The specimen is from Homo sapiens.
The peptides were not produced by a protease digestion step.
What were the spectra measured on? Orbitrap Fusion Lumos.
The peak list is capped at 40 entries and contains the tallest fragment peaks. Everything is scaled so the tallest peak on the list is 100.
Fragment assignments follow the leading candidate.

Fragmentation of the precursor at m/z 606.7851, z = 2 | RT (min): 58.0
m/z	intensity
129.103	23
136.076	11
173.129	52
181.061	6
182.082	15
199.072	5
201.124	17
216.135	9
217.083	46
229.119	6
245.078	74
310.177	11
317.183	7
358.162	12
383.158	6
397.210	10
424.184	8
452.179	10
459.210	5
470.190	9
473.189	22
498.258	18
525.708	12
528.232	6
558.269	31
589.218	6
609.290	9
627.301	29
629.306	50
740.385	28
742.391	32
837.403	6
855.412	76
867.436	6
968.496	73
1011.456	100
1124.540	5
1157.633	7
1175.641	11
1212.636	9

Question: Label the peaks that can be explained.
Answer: y1 = 182.08 | y2 = 310.18 | y3 = 397.21 | y4 = 498.26 | y5 = 627.30 | y6 = 740.39 | y7 = 855.41 | y8 = 968.50 | b2 = 245.08 | b3 = 358.16 | b4 = 473.19 | y5-H2O = 609.29 | y7-H2O = 837.40 | a2 = 217.08 | int LD-CO = 201.12 | int SK = 216.14 | int LD = 229.12 | int TSK = 317.18 | int DIET = 459.21 | Y immonium = 136.08

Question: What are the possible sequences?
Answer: DELDIETSKY
Match probability: 0.99

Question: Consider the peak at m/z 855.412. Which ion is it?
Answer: For m/z 855.412, the assignment is y7: the last 7 residues (DIETSKY), charge 1+.